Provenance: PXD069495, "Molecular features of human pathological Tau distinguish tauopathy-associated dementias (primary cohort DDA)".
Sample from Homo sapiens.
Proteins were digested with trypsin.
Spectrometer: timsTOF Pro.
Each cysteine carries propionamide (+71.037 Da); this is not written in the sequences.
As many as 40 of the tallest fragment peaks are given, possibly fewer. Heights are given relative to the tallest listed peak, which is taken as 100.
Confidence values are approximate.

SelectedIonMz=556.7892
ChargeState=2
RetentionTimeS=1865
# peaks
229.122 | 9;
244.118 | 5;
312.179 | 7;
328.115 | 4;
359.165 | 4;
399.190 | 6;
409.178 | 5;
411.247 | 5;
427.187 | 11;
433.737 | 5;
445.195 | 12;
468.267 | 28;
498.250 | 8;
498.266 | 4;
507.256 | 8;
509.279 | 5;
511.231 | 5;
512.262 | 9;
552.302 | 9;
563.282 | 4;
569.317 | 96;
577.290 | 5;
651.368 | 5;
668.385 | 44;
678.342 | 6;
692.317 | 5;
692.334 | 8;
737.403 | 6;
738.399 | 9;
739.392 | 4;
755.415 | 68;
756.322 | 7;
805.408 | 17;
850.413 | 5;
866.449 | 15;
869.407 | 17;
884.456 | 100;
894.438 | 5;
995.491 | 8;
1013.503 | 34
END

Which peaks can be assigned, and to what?
y2 (312.179), y3 (411.247), y4 (468.267), y5 (569.317), y6 (668.385), y7 (755.415), y8 (884.456), y9 (1013.503), y9++ (507.256), b2 (229.122), b4 (445.195), y7-H2O (737.403), y8-H2O (866.449), y9-H2O (995.491), y9-H2O++ (498.250), b4-H2O (427.187)

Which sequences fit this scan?
VEESVTGVHR
How sure: secure

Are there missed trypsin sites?
None present.

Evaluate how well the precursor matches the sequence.
The calculated m/z comes out at 556.7884, for an error of +1.5 ppm.